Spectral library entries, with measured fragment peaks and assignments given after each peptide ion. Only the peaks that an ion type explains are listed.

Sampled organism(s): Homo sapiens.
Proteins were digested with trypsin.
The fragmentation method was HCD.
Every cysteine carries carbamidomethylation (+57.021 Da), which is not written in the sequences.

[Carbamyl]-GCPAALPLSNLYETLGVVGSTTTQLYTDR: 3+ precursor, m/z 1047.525
133.043 17 imm. C(cam)
169.096 14 int PA
175.118 14 y1
233.069 6 a2
240.134 66 int PAA
261.064 46 b2
353.216 20 int PAAL
358.116 23 b3
391.192 21 y3
400.163 6 int CPAA
429.153 74 b4
500.190 100 b5
525.298 6 int PLSNL
554.255 18 y4
613.276 20 b6
667.337 7 y5
688.365 5 int PLSNLY
795.394 6 y6
896.436 6 y7
997.492 20 y8
1098.528 15 y9
1185.563 23 y10
1242.593 78 y11
1256.130 6 y23-NH3²⁺
1341.668 40 y12
1440.724 16 y13
1497.748 33 y14
1711.869 6 y16
2003.973 6 y18
2231.095 5 y20
Certainty: 99%

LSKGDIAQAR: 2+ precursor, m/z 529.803
129.112 2 imm. R
173.129 10 a2
175.119 9 y1
198.123 2 int SK-H2O
201.124 4 b2
216.135 23 int SK
246.157 4 y2
311.208 2 b3-H2O
329.219 4 b3
374.216 5 y3
386.241 3 b4
429.745 16 y8²⁺
445.257 24 y4
473.259 3 y9²⁺
473.764 3 y9²⁺ M+1
558.335 30 y5
673.365 14 y6
730.387 100 y7
858.482 11 y8
Certainty: 99%

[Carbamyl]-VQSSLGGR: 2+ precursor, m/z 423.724
101.072 32 imm. Q
115.087 63 a1
143.082 27 b1
158.093 13 y1-NH3
175.119 24 y1
228.135 15 int LGG
271.140 10 b2
272.137 13 y3-NH3
289.163 42 y3
343.683 24 y7-H2O²⁺
402.249 23 y4
489.279 35 y5
576.311 100 y6
686.358 11 y7-H2O
687.344 22 y7-NH3
704.368 39 y7
Certainty: 99%

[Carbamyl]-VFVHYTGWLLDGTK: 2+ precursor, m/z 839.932
110.071 30 imm. H
120.080 69 imm. F
143.081 21 b1
147.112 20 y1
290.149 96 b2
305.181 26 y3
389.218 29 b3
420.208 34 y4
526.274 22 b4
645.824 39 y11²⁺
695.360 23 y12²⁺
768.892 68 y13²⁺
831.412 28 parent-NH3²⁺
990.517 35 y9
1153.580 100 y10
1290.636 30 y11
Certainty: 99%